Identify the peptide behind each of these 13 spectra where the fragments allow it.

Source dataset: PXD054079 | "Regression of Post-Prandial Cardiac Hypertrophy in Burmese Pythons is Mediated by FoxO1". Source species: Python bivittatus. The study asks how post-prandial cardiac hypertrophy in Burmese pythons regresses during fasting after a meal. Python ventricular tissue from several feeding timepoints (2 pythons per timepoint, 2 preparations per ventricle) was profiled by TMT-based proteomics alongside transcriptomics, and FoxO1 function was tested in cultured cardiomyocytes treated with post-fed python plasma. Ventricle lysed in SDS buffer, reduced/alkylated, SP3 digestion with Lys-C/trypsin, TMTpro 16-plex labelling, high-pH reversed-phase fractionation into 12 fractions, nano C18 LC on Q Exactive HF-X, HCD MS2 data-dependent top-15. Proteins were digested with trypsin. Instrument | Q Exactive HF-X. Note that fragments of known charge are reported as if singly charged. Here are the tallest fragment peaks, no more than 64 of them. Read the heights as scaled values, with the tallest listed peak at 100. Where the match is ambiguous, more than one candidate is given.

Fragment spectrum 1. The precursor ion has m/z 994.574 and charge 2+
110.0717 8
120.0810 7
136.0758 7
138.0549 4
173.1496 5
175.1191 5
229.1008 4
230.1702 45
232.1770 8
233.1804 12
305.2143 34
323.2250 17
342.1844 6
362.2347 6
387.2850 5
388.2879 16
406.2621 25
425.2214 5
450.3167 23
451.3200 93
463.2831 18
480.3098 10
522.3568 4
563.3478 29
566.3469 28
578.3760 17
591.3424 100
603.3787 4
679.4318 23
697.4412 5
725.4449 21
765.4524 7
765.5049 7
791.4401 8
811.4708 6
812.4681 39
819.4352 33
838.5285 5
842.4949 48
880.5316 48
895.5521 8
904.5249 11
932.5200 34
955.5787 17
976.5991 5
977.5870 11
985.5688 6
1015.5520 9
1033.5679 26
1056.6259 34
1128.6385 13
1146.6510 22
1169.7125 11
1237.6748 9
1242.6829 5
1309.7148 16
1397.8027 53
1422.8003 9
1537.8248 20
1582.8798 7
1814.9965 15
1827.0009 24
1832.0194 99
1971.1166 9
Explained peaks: 591.34 = b3 | 451.32 = y1 | 1397.80 = y9 | 842.49 = y4 | 1056.63 = y6 | 932.52 = b6 | 305.21 = intact tag | 819.44 = b5 | 563.35 = a3 | 566.35 = y2 | 1033.57 = b7 | 406.26 = b1 | 679.43 = y3 | 1146.65 = b8 | 1537.82 = b11 | 463.28 = b2 | 955.58 = y5 | 1309.71 = b9 | 1128.64 = b8-H2O | 1169.71 = y7 | 904.52 = a6 | 1422.80 = b10 | 1015.55 = b7-H2O | 791.44 = a5 | 136.08 = Imm-Y | 1582.88 = y11 | 985.57 = precursor-H2O++ | 342.18 = PMI internal | 229.10 = PM internal
Candidates:
* (tmtpro)-TGQPMITIYLDK(tmtpro) [99%]
Modifications: a TMTpro tag on the N-terminus and a TMTpro tag on K12; From protein: RNA-binding protein EWS (EWSR1, A0A9F2WFJ9); Species: Python bivittatus

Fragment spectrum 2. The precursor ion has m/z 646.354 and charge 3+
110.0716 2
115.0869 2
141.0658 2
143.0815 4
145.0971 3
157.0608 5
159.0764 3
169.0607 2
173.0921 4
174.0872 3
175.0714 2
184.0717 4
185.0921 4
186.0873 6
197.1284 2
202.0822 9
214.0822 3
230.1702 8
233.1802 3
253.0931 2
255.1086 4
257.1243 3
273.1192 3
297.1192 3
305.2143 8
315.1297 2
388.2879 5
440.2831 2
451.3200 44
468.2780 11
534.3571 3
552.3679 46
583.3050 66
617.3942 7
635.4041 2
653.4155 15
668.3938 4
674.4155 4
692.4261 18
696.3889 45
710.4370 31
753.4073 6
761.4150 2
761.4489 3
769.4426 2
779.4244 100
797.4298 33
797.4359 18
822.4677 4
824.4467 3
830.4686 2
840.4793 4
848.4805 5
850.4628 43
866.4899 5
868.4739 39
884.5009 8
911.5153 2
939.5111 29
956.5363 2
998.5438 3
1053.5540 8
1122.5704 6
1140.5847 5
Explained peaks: 779.42 = b4-H2O | 583.31 = b2 | 552.37 = y2 | 696.39 = b3 | 451.32 = y1 | 850.46 = b5-H2O | 868.47 = b5 | 710.44 = y4 | 939.51 = b6 | 797.44 = b4 | 692.43 = y4-H2O | 653.42 = y3 | 468.28 = b1 | 202.08 = NS internal | 305.21 = intact tag | 884.50 = y6 | 1053.55 = b7 | 1122.57 = b8-H2O | 186.09 = AN internal | 1140.58 = b8 | 866.49 = y6-H2O | 157.06 = SS-H2O internal | 840.48 = a5 | 173.09 = TA internal | 668.39 = a3 | 255.11 = ANS-H2O internal | 184.07 = NS-H2O internal | 143.08 = AA internal | 998.54 = y7 | 257.12 = AAN internal | 273.12 = ANS internal | 174.09 = NS-CO internal | 534.36 = y2-H2O | 159.08 = GT internal | 145.10 = TA-CO internal | 141.07 = GT-H2O internal | 115.09 = AA-CO internal | 769.44 = a4 | 440.28 = a1 | 175.07 = SS internal | 911.52 = a6 | 635.40 = y3-H2O
Candidates:
* (tmtpro)-YDITAANSSGTTK(tmtpro) [99%]
Modifications: a TMTpro tag on the N-terminus and a TMTpro tag on K13; From protein: Titin (TTN, A0A9F5I8Y1); Species: Python bivittatus

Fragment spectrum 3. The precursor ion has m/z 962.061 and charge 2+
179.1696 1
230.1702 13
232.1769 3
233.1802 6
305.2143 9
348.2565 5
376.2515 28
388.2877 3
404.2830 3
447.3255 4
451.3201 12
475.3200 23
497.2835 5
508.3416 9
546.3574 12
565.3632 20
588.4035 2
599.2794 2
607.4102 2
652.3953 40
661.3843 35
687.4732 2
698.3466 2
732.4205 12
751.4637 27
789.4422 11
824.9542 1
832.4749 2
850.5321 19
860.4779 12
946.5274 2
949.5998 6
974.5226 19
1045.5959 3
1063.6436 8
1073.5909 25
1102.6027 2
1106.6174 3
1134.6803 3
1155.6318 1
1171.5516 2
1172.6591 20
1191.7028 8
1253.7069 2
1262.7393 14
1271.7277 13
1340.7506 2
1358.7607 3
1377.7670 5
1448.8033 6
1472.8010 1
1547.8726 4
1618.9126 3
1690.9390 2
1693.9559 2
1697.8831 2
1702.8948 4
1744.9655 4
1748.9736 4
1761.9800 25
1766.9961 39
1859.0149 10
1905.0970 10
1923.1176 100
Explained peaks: 1923.12 = precursor | 652.40 = y4 | 661.38 = b4 | 376.25 = b1 | 751.46 = y5 | 1073.59 = b9 | 475.32 = b2 | 565.36 = y3 | 1172.66 = b10 | 974.52 = b8 | 850.53 = y6 | 1262.74 = y11 | 1271.73 = b11 | 546.36 = b3 | 732.42 = b5 | 860.48 = b7 | 451.32 = y1 | 789.44 = b6 | 305.21 = intact tag | 508.34 = y2 | 1063.64 = y8 | 1191.70 = y10 | 1448.80 = y13 | 949.60 = y7 | 348.26 = a1 | 1377.77 = y12 | 1547.87 = y14 | 447.33 = a2 | 1045.60 = a9 | 1358.76 = b12 | 1134.68 = y9 | 946.53 = a8 | 1340.75 = b12-H2O | 1253.71 = b11-H2O | 1472.80 = b14 | 1155.63 = b10-NH3
Candidates:
* (tmtpro)-AVADAGANVVVSGGK(tmtpro) [99%]
Modifications: a TMTpro tag on the N-terminus and a TMTpro tag on K15; From protein: T-complex protein 1 subunit theta (CCT8, A0A9F2WJ92); Species: Python bivittatus

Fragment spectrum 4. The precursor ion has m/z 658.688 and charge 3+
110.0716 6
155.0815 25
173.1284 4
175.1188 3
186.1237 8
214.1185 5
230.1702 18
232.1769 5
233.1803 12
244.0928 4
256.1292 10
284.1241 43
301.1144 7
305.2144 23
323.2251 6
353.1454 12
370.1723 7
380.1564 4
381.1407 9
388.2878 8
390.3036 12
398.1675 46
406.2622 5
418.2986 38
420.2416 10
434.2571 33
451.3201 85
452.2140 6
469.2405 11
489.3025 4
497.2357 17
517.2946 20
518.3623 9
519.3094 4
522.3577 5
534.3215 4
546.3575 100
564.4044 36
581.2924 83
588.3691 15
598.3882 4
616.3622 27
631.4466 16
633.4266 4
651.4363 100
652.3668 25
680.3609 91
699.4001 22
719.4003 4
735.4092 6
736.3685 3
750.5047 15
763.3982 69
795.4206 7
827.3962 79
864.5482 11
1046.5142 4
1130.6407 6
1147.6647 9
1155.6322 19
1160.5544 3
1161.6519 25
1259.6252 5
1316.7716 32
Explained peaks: 651.44 = y3 | 680.36 = b3 | 451.32 = y1 | 581.29 = b2 | 827.40 = b4 | 763.40 = b4-CH4SO | 398.17 = PGEN internal | 284.12 = PGE internal | 564.40 = y2 | 434.26 = b1 | 616.36 = b3-CH4SO | 652.37 = a3 | 155.08 = PG internal | 305.21 = intact tag | 517.29 = y7-NH3++ | 497.24 = PGENV internal | 750.50 = y4 | 864.55 = y5 | 1147.66 = y8 | 186.12 = NV-CO internal | 301.11 = GEN internal | 1130.64 = y8-NH3 | 406.26 = a1 | 214.12 = NV internal | 1259.63 = b9-CH4SO | 1046.51 = b7-CH4SO | 633.43 = y3-H2O | 244.09 = EN internal | 1160.55 = b8-CH4SO
Candidates:
* (tmtpro)-EM(ox)VM(ox)PGENVSLK(tmtpro) [99%]
Modifications: a TMTpro tag on the N-terminus, oxidation on M2, oxidation on M4 and a TMTpro tag on K12; From protein: Elongation factor Tu (TUFM, A0A9F2NV72); Species: Python bivittatus

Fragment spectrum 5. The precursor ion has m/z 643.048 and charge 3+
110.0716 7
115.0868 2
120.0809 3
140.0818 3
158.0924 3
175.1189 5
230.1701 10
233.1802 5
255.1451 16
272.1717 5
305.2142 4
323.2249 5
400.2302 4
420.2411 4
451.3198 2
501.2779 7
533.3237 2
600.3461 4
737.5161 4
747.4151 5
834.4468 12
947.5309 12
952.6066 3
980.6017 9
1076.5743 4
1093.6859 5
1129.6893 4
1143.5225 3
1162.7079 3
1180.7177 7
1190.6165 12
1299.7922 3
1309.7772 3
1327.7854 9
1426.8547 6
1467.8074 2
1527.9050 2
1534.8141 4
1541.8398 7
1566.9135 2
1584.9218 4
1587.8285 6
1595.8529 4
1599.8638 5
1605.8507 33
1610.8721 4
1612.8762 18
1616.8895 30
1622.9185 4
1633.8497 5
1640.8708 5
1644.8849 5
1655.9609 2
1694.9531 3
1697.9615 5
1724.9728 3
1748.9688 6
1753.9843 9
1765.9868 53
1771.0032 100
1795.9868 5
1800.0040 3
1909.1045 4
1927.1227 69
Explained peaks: 1927.12 = precursor | 255.15 = y2-NH3 | 1190.62 = y11 | 834.45 = y8 | 947.53 = y9 | 980.60 = b3 | 1327.79 = b6 | 1180.72 = b5 | 501.28 = y5 | 1426.85 = b7 | 747.42 = y7 | 175.12 = y1 | 272.17 = y2 | 1093.69 = b4 | 600.35 = y6 | 1584.92 = b9 | 305.21 = intact tag | 1076.57 = y10 | 737.52 = b1 | 400.23 = y4 | 952.61 = a3 | 1309.78 = b6-H2O | 120.08 = Imm-F | 158.09 = y1-NH3 | 1162.71 = b5-H2O | 1299.79 = a6 | 1655.96 = b10 | 1566.91 = b9-H2O | 1527.91 = b8
Candidates:
* (tmtpro)-K(tmtpro)NELSFVTGAPR [99%]
Modifications: a TMTpro tag on the N-terminus and a TMTpro tag on K1; From protein: Integrin alpha-7 isoform X1 (ITGA7, A0A9F2R4H5); Species: Python bivittatus

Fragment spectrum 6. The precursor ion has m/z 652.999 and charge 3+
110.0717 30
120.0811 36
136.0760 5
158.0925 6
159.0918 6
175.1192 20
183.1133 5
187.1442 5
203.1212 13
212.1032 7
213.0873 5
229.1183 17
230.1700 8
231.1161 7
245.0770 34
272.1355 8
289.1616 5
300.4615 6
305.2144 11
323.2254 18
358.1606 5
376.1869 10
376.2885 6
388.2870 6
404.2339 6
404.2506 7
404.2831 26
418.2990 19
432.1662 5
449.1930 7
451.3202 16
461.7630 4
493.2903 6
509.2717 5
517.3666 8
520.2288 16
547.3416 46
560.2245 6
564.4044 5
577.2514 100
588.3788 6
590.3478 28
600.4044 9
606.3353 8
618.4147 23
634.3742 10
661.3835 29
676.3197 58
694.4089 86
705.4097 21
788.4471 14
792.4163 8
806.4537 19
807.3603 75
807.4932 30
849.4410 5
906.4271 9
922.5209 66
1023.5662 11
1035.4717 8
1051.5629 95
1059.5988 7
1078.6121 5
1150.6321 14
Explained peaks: 577.25 = y5 | 1051.56 = b6 | 694.41 = b3 | 807.36 = y7 | 922.52 = b5 | 676.32 = y6 | 547.34 = b2 | 120.08 = Imm-F | 245.08 = DE internal | 807.49 = b4 | 175.12 = y1 | 418.30 = b1 | 229.12 = LD internal | 520.23 = y4 | 1150.63 = b7 | 203.12 = VM-CO internal | 1023.57 = a6 | 305.21 = intact tag | 376.19 = FLD internal | 906.43 = y8 | 1035.47 = y9 | 272.14 = y2-NH3 | 231.12 = VM internal | 449.19 = y3 | 560.22 = y5-NH3 | 158.09 = y1-NH3 | 289.16 = y2 | 432.17 = y3-NH3 | 358.16 = LDE internal
Candidates:
* (tmtpro)-IEFLDEVMVGAC(cam)NR [99%]
Modifications: a TMTpro tag on the N-terminus and carbamidomethylation on C12; From protein: Probable D-lactate dehydrogenase, mitochondrial (LDHD, A0A9F2NR12); Species: Python bivittatus

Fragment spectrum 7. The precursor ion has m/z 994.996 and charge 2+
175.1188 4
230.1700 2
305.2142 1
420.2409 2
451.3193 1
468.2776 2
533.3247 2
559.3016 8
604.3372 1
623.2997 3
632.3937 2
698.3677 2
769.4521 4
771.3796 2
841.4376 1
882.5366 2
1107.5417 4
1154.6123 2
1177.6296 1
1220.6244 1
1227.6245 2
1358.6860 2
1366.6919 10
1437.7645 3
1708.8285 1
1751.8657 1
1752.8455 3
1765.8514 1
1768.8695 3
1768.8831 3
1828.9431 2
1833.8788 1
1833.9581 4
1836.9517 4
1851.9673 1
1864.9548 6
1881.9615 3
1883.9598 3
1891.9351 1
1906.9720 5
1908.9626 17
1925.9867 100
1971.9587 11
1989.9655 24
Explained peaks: 1366.69 = b9 | 559.30 = y5-CH4SO | 175.12 = y1 | 623.30 = y5 | 771.38 = y7-CH4SO | 698.37 = b3 | 1227.62 = y11-CH4SO | 1154.61 = b7 | 468.28 = b1 | 305.21 = intact tag
Candidates:
* (tmtpro)-YTEVSNRPDVM(ox)MAR [50%]
* (tmtpro)-YTEVSNRPDVMM(ox)AR [40%]
From protein: Nebulette isoform X1 (NEBL, A0A9F2NVJ8); Species: Python bivittatus

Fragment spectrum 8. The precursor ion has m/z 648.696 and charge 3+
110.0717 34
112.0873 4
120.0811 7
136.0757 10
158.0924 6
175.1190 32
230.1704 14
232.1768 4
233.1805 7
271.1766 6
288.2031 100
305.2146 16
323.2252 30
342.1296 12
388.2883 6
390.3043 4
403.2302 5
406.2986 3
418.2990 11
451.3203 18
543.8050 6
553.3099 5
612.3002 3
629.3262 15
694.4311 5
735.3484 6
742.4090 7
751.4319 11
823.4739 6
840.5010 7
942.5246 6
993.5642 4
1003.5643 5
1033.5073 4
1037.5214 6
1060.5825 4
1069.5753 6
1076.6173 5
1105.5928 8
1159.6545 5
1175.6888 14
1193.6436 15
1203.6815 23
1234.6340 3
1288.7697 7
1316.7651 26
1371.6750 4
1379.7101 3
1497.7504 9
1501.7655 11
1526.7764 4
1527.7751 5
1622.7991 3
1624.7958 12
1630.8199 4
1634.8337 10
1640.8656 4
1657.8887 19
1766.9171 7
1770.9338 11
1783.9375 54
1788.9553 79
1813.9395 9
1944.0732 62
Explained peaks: 1944.07 = precursor | 175.12 = y1 | 305.21 = intact tag | 1193.64 = y7 | 418.30 = b1 | 751.43 = b4 | 120.08 = Imm-F | 158.09 = y1-NH3 | 1527.78 = y10 iso1 | 993.56 = y5 | 390.30 = a1 | 1526.78 = y10 | 112.09 = Imm-R-NH3 | 1379.71 = y9
Candidates:
* (tmtpro)-LFADAEEEQK(tmtpro)R [90%]
Modifications: a TMTpro tag on the N-terminus and a TMTpro tag on K10; From protein: Vesicle-fusing ATPase (NSF, A0A9F2NPE0); Species: Python bivittatus

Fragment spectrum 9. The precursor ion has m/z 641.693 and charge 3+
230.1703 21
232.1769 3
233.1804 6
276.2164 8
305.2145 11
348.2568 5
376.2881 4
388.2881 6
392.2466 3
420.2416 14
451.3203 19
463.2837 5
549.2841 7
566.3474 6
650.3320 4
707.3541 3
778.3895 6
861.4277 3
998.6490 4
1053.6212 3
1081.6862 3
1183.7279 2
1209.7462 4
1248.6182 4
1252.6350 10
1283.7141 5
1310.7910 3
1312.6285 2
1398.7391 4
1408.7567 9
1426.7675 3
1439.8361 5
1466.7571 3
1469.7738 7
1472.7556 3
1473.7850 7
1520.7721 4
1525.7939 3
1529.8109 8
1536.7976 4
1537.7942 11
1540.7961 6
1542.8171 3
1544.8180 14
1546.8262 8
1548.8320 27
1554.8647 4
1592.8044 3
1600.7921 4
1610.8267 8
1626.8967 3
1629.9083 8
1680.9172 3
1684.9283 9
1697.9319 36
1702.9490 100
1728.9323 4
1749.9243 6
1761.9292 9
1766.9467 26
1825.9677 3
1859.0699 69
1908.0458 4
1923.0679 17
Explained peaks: 451.32 = y1 | 1923.07 = precursor | 420.24 = b1 | 305.21 = intact tag | 1408.76 = b8-CH4SO | 549.28 = b2 | 778.39 = b5 | 566.35 = y2 | 1439.84 = y8-CH4SO | 1209.75 = y6-CH4SO | 998.65 = y3 | 650.33 = b3 | 707.35 = b4 | 1081.69 = y4-CH4SO | 1472.76 = b8 | 1310.79 = y7-CH4SO | 392.25 = a1 | 861.43 = b6-CH4SO
Candidates:
* (tmtpro)-DETGAM(ox)K(tmtpro)DK(tmtpro) [90%]
Modifications: a TMTpro tag on the N-terminus, oxidation on M6, a TMTpro tag on K7 and a TMTpro tag on K9; From protein: Very long-chain specific acyl-CoA dehydrogenase, mitochondrial (ACADVL, A0A9F2RBI8); Species: Python bivittatus

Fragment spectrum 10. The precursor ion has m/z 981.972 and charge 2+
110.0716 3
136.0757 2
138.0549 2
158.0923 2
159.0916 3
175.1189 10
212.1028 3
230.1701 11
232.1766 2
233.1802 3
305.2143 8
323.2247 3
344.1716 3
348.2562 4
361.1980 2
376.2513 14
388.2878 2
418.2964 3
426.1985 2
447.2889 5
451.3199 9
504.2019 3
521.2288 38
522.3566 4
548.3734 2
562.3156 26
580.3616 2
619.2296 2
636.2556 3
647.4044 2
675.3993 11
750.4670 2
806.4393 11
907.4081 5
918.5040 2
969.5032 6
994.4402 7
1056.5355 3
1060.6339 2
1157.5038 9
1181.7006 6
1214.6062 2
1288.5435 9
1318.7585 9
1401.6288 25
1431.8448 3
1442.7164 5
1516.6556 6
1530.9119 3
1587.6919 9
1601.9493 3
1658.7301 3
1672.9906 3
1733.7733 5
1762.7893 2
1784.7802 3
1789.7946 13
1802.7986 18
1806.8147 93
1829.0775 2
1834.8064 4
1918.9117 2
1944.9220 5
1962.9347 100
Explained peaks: 1962.93 = precursor | 521.23 = y3 | 562.32 = b3 | 1401.63 = y11 | 376.25 = b1 | 675.40 = b4 | 806.44 = b5 | 175.12 = y1 | 1587.69 = y13 | 1288.54 = y10 | 1157.50 = y9 | 305.21 = intact tag | 994.44 = y8 | 1516.66 = y12 | 969.50 = b6 | 1442.72 = b11 | 447.29 = b2 | 907.41 = y7 | 348.26 = a1 | 344.17 = y2-NH3 | 636.26 = y4 | 504.20 = y3-NH3 | 159.09 = Imm-W | 1056.54 = b7 | 1214.61 = b9 | 361.20 = y2 | 136.08 = Imm-Y | 619.23 = y4-NH3 | 158.09 = y1-NH3 | 647.40 = a4
Candidates:
* (tmtpro)-AADIMYSGTIDC(cam)WR [99%]
Modifications: a TMTpro tag on the N-terminus and carbamidomethylation on C12; From protein: ADP/ATP translocase (LOC103056684, A0A9F2WJ68); Species: Python bivittatus

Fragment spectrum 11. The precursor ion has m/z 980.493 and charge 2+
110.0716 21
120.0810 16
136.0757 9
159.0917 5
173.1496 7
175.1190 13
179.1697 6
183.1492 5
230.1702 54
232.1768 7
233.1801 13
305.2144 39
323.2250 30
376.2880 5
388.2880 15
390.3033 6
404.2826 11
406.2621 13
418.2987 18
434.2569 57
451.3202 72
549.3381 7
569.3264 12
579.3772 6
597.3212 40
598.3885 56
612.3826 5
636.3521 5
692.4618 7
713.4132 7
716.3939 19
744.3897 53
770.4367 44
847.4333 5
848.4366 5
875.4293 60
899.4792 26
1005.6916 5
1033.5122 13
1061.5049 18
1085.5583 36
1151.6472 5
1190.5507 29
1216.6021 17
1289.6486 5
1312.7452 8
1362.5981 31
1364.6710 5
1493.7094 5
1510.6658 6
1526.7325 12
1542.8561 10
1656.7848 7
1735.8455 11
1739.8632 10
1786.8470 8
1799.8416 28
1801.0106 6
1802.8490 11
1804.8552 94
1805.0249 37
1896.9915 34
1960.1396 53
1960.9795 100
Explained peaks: 451.32 = y1 | 875.43 = b4 | 434.26 = b1 | 598.39 = y2 | 744.39 = b3 | 770.44 = y4 | 597.32 = b2 | 305.21 = intact tag | 1085.56 = y6 | 1362.60 = b8 | 1190.55 = b6 | 899.48 = y5 | 716.39 = a3 | 1061.50 = b5 | 1216.60 = y7 | 120.08 = Imm-F | 406.26 = a1 | 1033.51 = a5 | 569.33 = a2 | 1526.73 = y9 | 136.08 = Imm-Y | 713.41 = y3 | 848.44 = a4 iso1 | 159.09 = Imm-W | 847.43 = a4
Candidates:
* (tmtpro)-EYFMWEGDFK(tmtpro) [99%]
Modifications: a TMTpro tag on the N-terminus and a TMTpro tag on K10; From protein: Elongation factor 1-gamma isoform X1 (EEF1G, A0A9F2R988); Species: Python bivittatus

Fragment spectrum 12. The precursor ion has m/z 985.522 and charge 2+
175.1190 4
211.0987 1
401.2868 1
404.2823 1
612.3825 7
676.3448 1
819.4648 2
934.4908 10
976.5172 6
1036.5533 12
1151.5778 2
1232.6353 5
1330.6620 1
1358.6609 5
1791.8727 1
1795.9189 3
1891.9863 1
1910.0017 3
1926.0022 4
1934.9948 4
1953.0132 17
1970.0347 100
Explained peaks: 1970.03 = precursor | 1036.55 = y9 | 934.49 = b6 | 612.38 = y5 | 976.52 = precursor-H2O++ | 1358.66 = b10 | 175.12 = y1 | 1795.92 = b14 | 1151.58 = y10 | 819.46 = b5 | 404.28 = b1 | 1330.66 = a10
Candidates:
* (tmtpro)-VSGRDDHTGEPLVQR [90%]
Modifications: a TMTpro tag on the N-terminus; From protein: GTP:AMP phosphotransferase AK3, mitochondrial (AK3, A0A9F2R087); Species: Python bivittatus

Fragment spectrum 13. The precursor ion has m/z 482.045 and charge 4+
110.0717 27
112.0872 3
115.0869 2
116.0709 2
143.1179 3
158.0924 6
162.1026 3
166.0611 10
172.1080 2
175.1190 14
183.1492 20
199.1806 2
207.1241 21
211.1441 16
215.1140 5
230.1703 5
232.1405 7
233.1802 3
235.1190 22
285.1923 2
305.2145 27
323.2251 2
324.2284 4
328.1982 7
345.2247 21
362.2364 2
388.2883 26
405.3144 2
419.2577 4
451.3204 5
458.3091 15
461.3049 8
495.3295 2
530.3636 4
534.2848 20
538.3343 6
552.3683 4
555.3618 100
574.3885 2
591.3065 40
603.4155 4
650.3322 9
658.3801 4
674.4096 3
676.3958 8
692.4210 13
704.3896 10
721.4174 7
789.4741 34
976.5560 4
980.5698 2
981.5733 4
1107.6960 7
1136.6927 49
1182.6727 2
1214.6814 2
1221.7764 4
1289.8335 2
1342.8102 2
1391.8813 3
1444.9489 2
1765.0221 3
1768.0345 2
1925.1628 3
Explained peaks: 555.36 = y5 | 1136.69 = b6 | 591.31 = b4 | 789.47 = y7 | 305.21 = intact tag | 110.07 = Imm-H | 235.12 = PH internal | 345.22 = y3 | 207.12 = PH-CO internal | 534.28 = b3 | 183.15 = PI-CO internal | 211.14 = PI internal | 458.31 = y4 | 175.12 = y1 | 692.42 = y6 | 704.39 = b5 | 676.40 = a5 | 232.14 = y2 | 328.20 = y3-NH3 | 538.33 = y5-NH3 | 158.09 = y1-NH3 | 215.11 = y2-NH3 | 324.23 = PII internal | 530.36 = K(tmtpro)P internal | 603.42 = GIK(tmtpro) internal | 1221.78 = y8 | 419.26 = b2 | 1391.88 = y10 | 112.09 = Imm-R-NH3 | 1925.16 = precursor | 362.24 = b1
Candidates:
* (tmtpro)-GGDGIK(tmtpro)PHPIIGR [99%]
Modifications: a TMTpro tag on the N-terminus and a TMTpro tag on K6; From protein: Obg-like ATPase 1 (OLA1, A0A9F2QYY7); Species: Python bivittatus